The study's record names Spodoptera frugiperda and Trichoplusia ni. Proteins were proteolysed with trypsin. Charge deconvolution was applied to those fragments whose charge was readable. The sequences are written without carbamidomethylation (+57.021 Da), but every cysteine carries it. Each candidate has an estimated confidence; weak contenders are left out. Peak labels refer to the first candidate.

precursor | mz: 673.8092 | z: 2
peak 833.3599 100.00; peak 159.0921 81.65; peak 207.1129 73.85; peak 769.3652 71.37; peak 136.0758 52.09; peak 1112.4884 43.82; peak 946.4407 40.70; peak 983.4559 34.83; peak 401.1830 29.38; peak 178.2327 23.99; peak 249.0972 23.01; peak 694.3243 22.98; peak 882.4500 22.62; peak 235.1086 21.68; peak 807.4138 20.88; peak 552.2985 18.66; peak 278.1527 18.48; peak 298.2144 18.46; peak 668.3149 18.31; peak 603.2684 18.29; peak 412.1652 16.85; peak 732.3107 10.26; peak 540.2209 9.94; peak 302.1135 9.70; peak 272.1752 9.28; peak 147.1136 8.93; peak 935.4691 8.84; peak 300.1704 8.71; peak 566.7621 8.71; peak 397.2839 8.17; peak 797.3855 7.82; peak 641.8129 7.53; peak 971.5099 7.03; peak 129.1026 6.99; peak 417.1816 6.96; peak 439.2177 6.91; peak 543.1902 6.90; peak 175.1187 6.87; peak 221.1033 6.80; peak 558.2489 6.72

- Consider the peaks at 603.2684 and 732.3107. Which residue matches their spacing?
  The separation is 129.0423, consistent with glutamate (E) at residue mass 129.0426.

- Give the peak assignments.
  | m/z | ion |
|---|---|
| 175.12 | y_1 |
| 603.27 | y_5 |
| 732.31 | y_6 |
| 833.36 | y_7 |
| 417.18 | y_7 2+ |
| 946.44 | y_8 |
| 566.76 | y_9 2+ |
| 401.18 | b_3 |
| 558.25 | b_9 2+ |
| 668.31 | y_6-CH4SO |
| 769.37 | y_7-CH4SO |
| 882.45 | y_8-CH4SO |
| 641.81 | p-CH4SO 2+ |
| 159.09 | immonium W |

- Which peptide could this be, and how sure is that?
  VDWLTESM[Oxidation]HGR
Est. probability: 99%

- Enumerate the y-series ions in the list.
  y1, y5, y6, y7, y8 and y9.

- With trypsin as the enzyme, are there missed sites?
  The peptide contains none.